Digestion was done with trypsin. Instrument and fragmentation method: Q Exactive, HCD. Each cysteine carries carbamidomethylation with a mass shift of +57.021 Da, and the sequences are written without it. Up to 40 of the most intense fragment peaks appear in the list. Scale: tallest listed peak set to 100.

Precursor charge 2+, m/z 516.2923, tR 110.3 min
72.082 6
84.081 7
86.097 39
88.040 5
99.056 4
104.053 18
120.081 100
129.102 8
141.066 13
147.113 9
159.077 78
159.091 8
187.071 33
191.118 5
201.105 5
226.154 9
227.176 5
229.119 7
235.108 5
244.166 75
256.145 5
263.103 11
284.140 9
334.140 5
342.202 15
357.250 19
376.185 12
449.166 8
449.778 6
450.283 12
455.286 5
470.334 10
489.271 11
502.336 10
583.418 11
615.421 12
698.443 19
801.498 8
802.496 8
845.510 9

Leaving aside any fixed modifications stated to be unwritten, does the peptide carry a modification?
None.

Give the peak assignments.
147.113: y1; 244.166: y2; 357.250: y3; 470.334: y4; 583.418: y5; 698.443: y6; 845.510: y7; 187.071: b2; 334.140: b3; 449.166: b4; 129.102: y1-H2O; 226.154: y2-H2O; 449.778: y8-H2O^2; 88.040: a1; 159.077: a2; 227.176: int II; 229.119: int DI; 235.108: int FD-CO; 263.103: int FD; 342.202: int DII; 376.185: int FDI; 455.286: int DIIL; 489.271: int FDII; 84.081: imm K-NH3; 86.097: imm L/I; 120.081: imm F

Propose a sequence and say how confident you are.
- DAFDIILPK - 99%

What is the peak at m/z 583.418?
The peak at m/z 583.418 is the ion y5, which here means the last 5 residues (IILPK), charge 1+.

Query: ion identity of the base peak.
The peak at m/z 120.081 is assigned to imm F, which represents the immonium ion of phenylalanine.